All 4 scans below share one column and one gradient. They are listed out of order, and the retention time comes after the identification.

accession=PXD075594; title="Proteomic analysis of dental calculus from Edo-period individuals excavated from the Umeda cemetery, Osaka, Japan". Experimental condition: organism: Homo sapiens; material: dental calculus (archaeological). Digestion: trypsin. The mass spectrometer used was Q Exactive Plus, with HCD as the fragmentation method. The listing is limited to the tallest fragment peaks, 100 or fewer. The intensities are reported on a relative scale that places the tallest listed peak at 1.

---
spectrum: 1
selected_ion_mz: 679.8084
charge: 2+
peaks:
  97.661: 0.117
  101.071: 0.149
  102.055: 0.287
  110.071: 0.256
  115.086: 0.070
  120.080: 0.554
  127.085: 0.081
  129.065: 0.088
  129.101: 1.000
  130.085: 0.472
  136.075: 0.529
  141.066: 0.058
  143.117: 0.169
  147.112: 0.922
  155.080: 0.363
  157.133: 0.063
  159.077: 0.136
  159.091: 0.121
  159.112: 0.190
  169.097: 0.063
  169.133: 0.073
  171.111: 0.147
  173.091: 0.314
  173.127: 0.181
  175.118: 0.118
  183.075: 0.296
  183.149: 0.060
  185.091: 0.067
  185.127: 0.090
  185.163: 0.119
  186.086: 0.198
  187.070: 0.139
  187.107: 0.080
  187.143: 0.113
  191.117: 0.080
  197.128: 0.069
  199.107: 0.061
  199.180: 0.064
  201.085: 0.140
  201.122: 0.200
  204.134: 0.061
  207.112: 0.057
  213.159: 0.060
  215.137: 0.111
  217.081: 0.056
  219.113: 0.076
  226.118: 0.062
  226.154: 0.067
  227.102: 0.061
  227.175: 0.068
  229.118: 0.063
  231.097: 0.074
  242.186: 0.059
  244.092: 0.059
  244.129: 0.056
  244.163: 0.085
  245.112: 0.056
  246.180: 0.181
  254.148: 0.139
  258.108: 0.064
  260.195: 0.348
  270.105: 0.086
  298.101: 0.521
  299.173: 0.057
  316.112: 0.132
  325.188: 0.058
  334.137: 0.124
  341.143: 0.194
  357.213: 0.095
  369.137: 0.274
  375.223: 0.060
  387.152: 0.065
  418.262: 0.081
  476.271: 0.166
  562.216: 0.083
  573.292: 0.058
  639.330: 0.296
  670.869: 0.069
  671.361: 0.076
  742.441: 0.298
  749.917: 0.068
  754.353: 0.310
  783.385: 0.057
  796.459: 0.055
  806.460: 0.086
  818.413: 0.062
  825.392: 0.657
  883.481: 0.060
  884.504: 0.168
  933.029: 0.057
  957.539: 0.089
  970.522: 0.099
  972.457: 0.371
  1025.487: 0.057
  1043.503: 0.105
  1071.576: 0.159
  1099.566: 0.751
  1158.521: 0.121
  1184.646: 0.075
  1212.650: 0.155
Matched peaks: [(147.112, "y1 +K"), (246.180, "y2 +V"), (375.223, "y3 +E"), (476.271, "y4 +T"), (639.330, "y5 +Y"), (754.353, "y6 +D"), (825.392, "y7 +A"), (972.457, "y8 +F"), (1043.503, "y9 +A"), (1158.521, "y10 +N[+0.9840]"), (201.085, "b2 +EA"), (316.112, "b3 +N[+0.9840]"), (387.152, "b4 +A"), (129.101, "y1-H2O"), (130.085, "y1-NH3"), (357.213, "y3-H2O"), (1025.487, "y9-H2O"), (183.075, "b2-H2O"), (298.101, "b3-H2O"), (369.137, "b4-H2O"), (102.055, "a1"), (173.091, "a2"), (159.077, "internal AN[+0.9840]-CO"), (187.070, "internal AN[+0.9840]"), (191.117, "internal AF-CO"), (201.122, "internal EV-CO"), (219.113, "internal AF"), (229.118, "internal EV"), (231.097, "internal TE"), (258.108, "internal AN[+0.9840]A"), (334.137, "internal N[+0.9840]AF"), (120.080, "imm(F)"), (136.075, "imm(Y)")]
Potential peptides:
1) EAN[+0.9840]AFADYTEVK | secure
Retention time: 67.7 min

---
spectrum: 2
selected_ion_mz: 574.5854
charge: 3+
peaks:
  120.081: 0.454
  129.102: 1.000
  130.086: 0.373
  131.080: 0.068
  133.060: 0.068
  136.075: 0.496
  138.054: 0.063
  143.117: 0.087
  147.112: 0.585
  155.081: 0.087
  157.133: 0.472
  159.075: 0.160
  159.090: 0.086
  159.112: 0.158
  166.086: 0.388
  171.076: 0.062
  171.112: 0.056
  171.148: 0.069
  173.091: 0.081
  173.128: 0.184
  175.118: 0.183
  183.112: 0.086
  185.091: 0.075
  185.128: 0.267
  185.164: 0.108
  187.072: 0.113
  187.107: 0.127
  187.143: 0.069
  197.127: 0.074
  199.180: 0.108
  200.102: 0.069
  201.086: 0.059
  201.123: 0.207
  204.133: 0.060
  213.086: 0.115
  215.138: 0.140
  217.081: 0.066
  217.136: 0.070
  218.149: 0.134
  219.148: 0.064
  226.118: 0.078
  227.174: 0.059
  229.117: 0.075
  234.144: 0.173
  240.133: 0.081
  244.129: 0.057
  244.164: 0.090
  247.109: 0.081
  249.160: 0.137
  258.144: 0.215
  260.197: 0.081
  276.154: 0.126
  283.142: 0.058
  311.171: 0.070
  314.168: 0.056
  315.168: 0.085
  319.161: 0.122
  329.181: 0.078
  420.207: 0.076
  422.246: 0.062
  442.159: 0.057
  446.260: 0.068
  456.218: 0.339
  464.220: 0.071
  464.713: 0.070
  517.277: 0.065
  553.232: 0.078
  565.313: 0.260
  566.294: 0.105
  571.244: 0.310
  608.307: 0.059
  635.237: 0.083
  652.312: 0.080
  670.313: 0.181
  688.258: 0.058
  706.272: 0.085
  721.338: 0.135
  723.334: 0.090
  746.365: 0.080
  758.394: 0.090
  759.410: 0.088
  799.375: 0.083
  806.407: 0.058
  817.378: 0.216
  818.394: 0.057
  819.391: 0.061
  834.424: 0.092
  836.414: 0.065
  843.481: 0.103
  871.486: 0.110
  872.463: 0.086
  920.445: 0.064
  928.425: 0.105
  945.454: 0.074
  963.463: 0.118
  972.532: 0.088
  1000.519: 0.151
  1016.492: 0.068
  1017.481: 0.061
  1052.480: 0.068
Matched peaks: [(147.112, "y1 +K"), (319.161, "y3 +GD"), (456.218, "y4 +H"), (571.244, "y5 +N[+0.9840]"), (670.313, "y6 +V"), (817.378, "y7 +F"), (945.454, "y8 +Q"), (1016.492, "y9 +A"), (247.109, "b2 +VM[+15.9949]"), (635.237, "b6"), (706.272, "b7 +A"), (129.102, "y1-H2O"), (130.086, "y1-NH3"), (244.129, "y2-H2O"), (553.232, "y5-H2O"), (652.312, "y6-H2O"), (799.375, "y7-H2O"), (928.425, "y8-NH3"), (464.220, "y8-H2O++"), (464.713, "y8-NH3++"), (183.112, "b2-CH4SO"), (688.258, "b7-H2O"), (120.081, "imm(F)")]
Potential peptides:
1) VM[+15.9949]SADDAAQFVN[+0.9840]HGDK | secure
Retention time: 42.2 min

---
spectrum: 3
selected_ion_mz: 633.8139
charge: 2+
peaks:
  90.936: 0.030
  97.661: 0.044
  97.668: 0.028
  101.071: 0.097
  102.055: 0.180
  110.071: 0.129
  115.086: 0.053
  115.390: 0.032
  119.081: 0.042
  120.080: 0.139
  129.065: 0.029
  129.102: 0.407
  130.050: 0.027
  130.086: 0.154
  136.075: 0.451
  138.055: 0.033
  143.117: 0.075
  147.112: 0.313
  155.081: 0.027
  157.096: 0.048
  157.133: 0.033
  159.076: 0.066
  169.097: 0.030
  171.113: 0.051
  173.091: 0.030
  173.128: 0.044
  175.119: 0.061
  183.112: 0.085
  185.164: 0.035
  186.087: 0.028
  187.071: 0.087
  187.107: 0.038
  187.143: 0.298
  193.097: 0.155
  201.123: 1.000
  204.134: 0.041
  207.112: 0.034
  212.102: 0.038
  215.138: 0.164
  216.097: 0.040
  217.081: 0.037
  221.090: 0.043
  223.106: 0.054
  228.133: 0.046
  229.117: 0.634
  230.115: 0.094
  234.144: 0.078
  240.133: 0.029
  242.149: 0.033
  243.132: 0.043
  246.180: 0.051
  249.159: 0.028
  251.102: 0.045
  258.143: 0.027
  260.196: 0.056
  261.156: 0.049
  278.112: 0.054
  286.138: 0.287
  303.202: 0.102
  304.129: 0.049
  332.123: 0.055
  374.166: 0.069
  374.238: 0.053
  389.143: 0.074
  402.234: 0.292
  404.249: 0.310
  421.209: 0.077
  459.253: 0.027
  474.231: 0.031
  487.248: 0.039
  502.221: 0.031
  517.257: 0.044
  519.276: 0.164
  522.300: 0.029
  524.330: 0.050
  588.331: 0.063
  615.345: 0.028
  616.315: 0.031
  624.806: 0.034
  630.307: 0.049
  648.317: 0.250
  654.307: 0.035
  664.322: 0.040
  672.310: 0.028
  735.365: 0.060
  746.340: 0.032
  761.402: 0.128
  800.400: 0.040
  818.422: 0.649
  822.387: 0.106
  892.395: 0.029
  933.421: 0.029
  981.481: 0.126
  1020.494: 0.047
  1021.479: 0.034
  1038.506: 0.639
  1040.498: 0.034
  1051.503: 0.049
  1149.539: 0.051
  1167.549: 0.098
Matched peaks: [(147.112, "y1 +K"), (246.180, "y2 +V"), (303.202, "y3 +G"), (404.249, "y4 +T"), (519.276, "y5 +N[+0.9840]"), (648.317, "y6 +E"), (761.402, "y7 +L"), (818.422, "y8 +G"), (981.481, "y9 +Y"), (1038.506, "y10 +G"), (1167.549, "y11 +E"), (229.117, "b2 +VE"), (286.138, "b3 +G"), (129.102, "y1-H2O"), (130.086, "y1-NH3"), (630.307, "y6-H2O"), (1020.494, "y10-H2O"), (1021.479, "y10-NH3"), (1149.539, "y11-H2O"), (201.123, "a2"), (258.143, "a3"), (624.806, "p-H2O++"), (143.117, "internal GL-CO"), (157.096, "internal GV"), (159.076, "internal TG"), (171.113, "internal GL"), (187.071, "internal EG"), (193.097, "internal GY-CO"), (215.138, "internal LE-CO"), (217.081, "internal N[+0.9840]T"), (221.090, "internal GY"), (243.132, "internal LE"), (278.112, "internal GYG"), (102.055, "imm(E)"), (136.075, "imm(Y)")]
Potential peptides:
1) VEGYGLEN[+0.9840]TGVK | secure
Retention time: 53.9 min

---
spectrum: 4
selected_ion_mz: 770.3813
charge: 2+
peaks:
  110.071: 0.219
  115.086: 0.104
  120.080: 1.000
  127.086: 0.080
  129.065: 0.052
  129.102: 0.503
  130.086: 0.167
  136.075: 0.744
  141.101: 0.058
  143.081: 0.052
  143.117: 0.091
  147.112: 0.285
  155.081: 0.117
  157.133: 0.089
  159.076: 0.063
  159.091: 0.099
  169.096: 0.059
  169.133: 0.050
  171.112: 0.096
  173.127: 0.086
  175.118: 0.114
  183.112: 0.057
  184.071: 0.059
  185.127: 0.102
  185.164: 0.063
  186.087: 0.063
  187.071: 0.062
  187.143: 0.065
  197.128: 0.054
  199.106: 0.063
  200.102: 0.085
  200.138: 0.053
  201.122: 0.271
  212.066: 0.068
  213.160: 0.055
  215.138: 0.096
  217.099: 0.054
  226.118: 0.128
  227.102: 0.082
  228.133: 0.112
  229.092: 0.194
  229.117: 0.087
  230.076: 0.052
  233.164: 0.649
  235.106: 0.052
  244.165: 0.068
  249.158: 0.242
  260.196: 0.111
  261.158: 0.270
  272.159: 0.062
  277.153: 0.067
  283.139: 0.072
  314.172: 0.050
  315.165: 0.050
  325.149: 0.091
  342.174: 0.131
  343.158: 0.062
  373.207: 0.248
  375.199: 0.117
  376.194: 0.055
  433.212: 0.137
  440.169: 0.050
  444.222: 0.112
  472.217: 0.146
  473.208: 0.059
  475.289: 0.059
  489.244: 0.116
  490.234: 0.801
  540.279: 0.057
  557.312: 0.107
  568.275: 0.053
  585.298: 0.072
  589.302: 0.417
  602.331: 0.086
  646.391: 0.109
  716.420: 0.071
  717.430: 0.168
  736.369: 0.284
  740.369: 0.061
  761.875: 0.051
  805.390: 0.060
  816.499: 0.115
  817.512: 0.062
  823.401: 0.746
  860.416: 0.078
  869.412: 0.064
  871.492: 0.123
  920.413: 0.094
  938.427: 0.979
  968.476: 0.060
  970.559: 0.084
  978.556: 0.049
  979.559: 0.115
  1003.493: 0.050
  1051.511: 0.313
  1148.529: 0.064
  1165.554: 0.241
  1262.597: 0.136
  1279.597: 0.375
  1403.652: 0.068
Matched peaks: [(376.194, "y4"), (433.212, "y5 +G"), (490.234, "y6 +G"), (589.302, "y7 +V"), (736.369, "y8 +F"), (823.401, "y9 +S"), (938.427, "y10 +D"), (1051.511, "y11 +L"), (1165.554, "y12 +N"), (1279.597, "y13 +N"), (261.158, "b2 +FL"), (375.199, "b3 +N"), (489.244, "b4 +N"), (602.331, "b5 +L"), (473.208, "y6-NH3"), (805.390, "y9-H2O"), (920.413, "y10-H2O"), (1148.529, "y12-NH3"), (472.217, "b4-NH3"), (585.298, "b5-NH3"), (233.164, "a2"), (200.138, "internal LN-CO"), (201.122, "internal LD-CO"), (228.133, "internal LN"), (229.092, "internal NN"), (229.117, "internal LD"), (235.106, "internal SF"), (342.174, "internal LNN"), (343.158, "internal NLD"), (120.080, "imm(F)")]
Potential peptides:
1) FLNNLDSFVGGGRGS | secure
Retention time: 97.5 min